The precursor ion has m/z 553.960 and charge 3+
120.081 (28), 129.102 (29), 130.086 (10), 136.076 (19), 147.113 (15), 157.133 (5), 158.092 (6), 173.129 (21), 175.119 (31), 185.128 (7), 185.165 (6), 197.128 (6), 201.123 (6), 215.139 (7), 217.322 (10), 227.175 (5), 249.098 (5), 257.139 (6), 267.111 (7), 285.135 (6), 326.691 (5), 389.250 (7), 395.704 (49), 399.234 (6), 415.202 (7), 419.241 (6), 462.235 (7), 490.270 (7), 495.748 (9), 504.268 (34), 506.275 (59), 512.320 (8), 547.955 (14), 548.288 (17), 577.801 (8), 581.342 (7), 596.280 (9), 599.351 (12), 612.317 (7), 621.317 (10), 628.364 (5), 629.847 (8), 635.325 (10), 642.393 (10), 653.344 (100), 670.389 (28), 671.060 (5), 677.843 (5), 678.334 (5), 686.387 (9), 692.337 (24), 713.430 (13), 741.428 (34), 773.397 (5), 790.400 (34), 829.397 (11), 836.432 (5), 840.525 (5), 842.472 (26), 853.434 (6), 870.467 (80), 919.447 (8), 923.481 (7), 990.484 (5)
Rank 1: REILSAAEHFSMIR [50%]; else REIISAAEHFSMIR [50%]
Marked peaks (top candidate):
| m/z | ion |
|---|---|
| 120.081 | immonium F |
| 158.092 | y(1)-NH3 |
| 173.129 | internal LS-CO |
| 175.119 | y(1) |
| 201.123 | internal LS |
| 227.175 | internal IL |
| 249.098 | internal EH-H2O |
| 257.139 | internal HF-CO |
| 267.111 | internal EH |
| 285.135 | internal HF |
| 326.691 | b(6)-H2O²⁺ |
| 395.704 | y(6)²⁺ |
| 399.234 | b(3) |
| 419.241 | y(3) |
| 495.748 | y(8)²⁺ |
| 504.268 | b(9)²⁺ |
| 506.275 | y(4) |
| 512.320 | b(4) |
| 547.955 | parent-H2O³⁺ |
| 548.288 | parent-NH3³⁺ |
| 577.801 | b(10)²⁺ |
| 581.342 | b(5)-H2O |
| 599.351 | b(5) |
| 612.317 | b(11)-H2O²⁺ |
| 621.317 | b(11)²⁺ |
| 642.393 | a(6) |
| 653.344 | y(5) |
| 670.389 | b(6) |
| 713.430 | a(7) |
| 741.428 | b(7) |
| 790.400 | y(6) |
| 842.472 | a(8) |
| 853.434 | b(8)-NH3 |
| 870.467 | b(8) |
| 919.447 | y(7) |
| 990.484 | y(8) |

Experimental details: Sample: Mus musculus. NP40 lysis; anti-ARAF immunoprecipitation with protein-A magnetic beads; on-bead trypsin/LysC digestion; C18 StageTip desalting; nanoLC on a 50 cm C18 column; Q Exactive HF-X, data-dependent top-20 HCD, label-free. The sample: strain: NRAS-mutated mouse melanoma cells; material: cultured melanoma cells; medium: HAM F-12 with 10% fetal bovine serum; extract: anti-ARAF immunoprecipitation, on-bead tryptic digest. Protein digestion was performed with trypsin. Fragmentation by HCD; spectra measured on Q Exactive HF-X.